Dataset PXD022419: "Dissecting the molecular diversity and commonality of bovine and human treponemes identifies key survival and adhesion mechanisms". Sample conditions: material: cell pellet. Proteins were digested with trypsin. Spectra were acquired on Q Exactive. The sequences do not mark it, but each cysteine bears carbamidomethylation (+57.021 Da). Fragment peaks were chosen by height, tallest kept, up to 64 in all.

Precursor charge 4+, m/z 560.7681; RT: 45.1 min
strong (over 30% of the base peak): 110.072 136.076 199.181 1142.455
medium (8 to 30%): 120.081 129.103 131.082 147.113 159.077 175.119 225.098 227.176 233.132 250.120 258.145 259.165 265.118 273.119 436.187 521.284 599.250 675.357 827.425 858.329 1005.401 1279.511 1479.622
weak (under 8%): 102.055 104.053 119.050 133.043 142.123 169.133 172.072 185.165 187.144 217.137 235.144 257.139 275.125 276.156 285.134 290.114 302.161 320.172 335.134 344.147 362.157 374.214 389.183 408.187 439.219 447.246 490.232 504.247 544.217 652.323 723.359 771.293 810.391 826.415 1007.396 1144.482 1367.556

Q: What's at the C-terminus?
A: It is lysine (K).

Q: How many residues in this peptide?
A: Its length is 19 residues.

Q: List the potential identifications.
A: IITGNYVLSHHFSGDCYEK (firm, 99%)

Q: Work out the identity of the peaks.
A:
147.113: y1
276.156: y2
439.219: y3
599.250: y4
771.293: y6
858.329: y7
1005.401: y8
1142.455: y9
1279.511: y10
1479.622: y12
227.176: b2
129.103: y1-H2O
258.145: y2-H2O
199.181: a2
131.082: internal-TG-CO
159.077: internal-TG
172.072: internal-GN
225.098: internal-SH
257.139: internal-HF-CO
273.119: internal-TGN
275.125: internal-HH
285.134: internal-HF
335.134: internal-GNY
344.147: internal-SHH-H2O
362.157: internal-SHH
102.055: immonium E
110.072: immonium H
120.081: immonium F
133.043: immonium C(cam)
136.076: immonium Y
Probably co-isolated: M(+15.99)IINHNMSAMFAQR, charge 3, m/z 560.60; its peaks: y1 175.119, y3 374.214, y4 521.284, y5 652.323, y6 723.359, y7 810.391